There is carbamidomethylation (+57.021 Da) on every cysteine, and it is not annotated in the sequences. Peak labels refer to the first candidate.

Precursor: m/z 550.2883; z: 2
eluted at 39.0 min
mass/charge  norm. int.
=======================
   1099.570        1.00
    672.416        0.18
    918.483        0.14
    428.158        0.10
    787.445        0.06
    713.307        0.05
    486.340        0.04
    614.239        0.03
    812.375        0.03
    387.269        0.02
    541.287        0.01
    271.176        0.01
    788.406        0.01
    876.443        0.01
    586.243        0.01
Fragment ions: no assignments
Peptide candidates: no confident match

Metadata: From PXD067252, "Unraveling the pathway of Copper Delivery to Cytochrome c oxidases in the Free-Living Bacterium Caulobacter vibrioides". The analysed material came from Caulobacter vibrioides NA1000. Sample conditions: strain: NA1000; material: whole cells. Peptides were generated by digestion with trypsin. Data acquired on timsTOF Pro.